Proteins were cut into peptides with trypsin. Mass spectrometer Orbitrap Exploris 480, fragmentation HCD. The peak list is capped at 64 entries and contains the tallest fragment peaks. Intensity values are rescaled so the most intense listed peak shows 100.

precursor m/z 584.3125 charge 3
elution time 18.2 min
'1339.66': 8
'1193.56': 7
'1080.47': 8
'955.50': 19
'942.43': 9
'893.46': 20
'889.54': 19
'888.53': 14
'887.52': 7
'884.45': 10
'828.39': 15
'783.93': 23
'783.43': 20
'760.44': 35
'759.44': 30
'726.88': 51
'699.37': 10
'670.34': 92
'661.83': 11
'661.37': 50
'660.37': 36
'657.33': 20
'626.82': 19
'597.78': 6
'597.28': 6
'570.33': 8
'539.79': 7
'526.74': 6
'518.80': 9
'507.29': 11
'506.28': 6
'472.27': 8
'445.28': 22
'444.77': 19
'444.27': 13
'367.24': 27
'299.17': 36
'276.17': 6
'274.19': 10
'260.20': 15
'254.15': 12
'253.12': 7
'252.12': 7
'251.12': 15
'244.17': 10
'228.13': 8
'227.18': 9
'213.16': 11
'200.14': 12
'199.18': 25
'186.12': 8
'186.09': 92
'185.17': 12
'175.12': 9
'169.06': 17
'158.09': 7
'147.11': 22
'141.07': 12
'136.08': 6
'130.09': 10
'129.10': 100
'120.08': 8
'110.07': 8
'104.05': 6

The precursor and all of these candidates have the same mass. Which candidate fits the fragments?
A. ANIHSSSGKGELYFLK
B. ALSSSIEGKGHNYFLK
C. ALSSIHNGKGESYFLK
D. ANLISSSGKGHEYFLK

Best fit: D

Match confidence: almost certain
Fragment annotation: 129.10 y1-H2O | 670.34 y12²⁺ | 186.09 b2 | 726.88 y13²⁺ | 299.17 b3 | 783.93 y14²⁺ isotope | 147.11 y1 | 783.43 y14²⁺ | 893.46 y7 | 626.82 y11²⁺ | 169.06 b2-NH3 | 260.20 y2 | 130.09 y1-NH3 | 699.37 y5 | 120.08 immonium F | 1339.66 y12 | 110.07 immonium H | 570.33 y4 | 158.09 a2 | 539.79 y9²⁺ | 136.08 immonium Y